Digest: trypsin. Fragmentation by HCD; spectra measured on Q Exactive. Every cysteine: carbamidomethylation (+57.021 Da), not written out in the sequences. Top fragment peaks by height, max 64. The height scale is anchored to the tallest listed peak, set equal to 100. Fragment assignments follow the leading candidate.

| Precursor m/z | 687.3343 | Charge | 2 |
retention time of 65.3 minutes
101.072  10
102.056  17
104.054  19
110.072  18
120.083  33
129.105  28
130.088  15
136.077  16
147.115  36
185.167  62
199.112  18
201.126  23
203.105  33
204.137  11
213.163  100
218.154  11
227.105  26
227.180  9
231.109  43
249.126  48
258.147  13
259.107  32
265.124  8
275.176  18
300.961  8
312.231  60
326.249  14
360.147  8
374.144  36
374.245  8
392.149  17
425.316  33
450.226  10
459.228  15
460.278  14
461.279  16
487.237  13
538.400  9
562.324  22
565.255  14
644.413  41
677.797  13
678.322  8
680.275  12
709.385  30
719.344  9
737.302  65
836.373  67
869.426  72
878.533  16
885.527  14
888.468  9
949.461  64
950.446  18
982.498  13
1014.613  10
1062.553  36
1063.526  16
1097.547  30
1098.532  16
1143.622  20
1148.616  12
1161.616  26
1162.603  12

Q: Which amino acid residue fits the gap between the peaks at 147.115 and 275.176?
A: The peaks are 128.061 apart, matching glutamine (Q) with residue mass 128.059.

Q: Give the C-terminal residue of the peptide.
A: That is lysine (K).

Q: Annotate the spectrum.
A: 147.115 = y1 +K; 275.176 = y2 +Q; 374.245 = y3 +V; 461.279 = y4 +S; 562.324 = y5 +T; 709.385 = y6 +F; 869.426 = y7 +C; 982.498 = y8 +I; 1097.547 = y9 +D; 392.149 = b3 +EFD; 129.105 = y1-H2O; 130.088 = y1-NH3; 258.147 = y2-NH3; 259.107 = b2-H2O; 374.144 = b3-H2O; 102.056 = a1; 249.126 = a2; 678.322 = parent-H2O(2+); 101.072 = Q immonium; 120.083 = F immonium

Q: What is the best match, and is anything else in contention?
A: EFDICFTSVQK, secure